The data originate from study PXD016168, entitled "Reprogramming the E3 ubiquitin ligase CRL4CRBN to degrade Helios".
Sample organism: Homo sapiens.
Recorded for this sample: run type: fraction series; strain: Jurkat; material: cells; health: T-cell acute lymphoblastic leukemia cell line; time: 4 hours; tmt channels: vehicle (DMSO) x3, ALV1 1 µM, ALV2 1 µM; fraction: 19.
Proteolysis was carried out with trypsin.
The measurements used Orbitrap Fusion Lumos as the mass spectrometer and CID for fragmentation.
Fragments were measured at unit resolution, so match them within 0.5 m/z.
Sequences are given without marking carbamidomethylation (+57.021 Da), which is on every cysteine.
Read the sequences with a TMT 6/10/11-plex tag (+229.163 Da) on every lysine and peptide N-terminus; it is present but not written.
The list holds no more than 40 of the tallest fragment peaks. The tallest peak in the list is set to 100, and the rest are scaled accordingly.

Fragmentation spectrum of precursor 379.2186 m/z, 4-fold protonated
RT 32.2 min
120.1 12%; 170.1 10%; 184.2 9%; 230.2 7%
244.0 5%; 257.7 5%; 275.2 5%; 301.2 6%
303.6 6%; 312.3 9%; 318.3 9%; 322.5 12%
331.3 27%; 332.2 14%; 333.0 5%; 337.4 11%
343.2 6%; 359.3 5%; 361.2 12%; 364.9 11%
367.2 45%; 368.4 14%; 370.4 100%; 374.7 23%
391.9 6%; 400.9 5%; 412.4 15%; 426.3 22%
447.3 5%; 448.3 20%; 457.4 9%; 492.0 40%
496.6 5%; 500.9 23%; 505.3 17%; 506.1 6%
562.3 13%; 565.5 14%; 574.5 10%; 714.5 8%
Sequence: HFSIHTGEK (confidence 99%)
Precursor mass error: -0.1 ppm
Matched intensity: 52%
Cleavages seen: 7 of 8
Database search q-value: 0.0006
Order not fixed by the main ion series: E8-K9
Peak identities:
120.1 12% F immonium; 170.1 10% ?; 184.2 9% b1^2; 230.2 7% ?
244.0 5% ?; 257.7 5% b2^2; 275.2 5% ?; 301.2 6% b3^2
303.6 6% ?; 312.3 9% ?; 318.3 9% b6^3; 322.5 12% ?
331.3 27% ?; 332.2 14% ?; 333.0 5% ?; 337.4 11% b7^3
343.2 6% ?; 359.3 5% y1-17; 361.2 12% ?; 364.9 11% ?
367.2 45% b1; 368.4 14% b1+i; 370.4 100% ?; 374.7 23% ?
391.9 6% y5-18^2; 400.9 5% y5^2; 412.4 15% ?; 426.3 22% b5^2
447.3 5% ?; 448.3 20% y6-18^2; 457.4 9% y6^2; 492.0 40% y7-18^2
496.6 5% ?; 500.9 23% y7^2; 505.3 17% y2; 506.1 6% ?
562.3 13% y3; 565.5 14% y8-18^2; 574.5 10% y8^2; 714.5 8% b4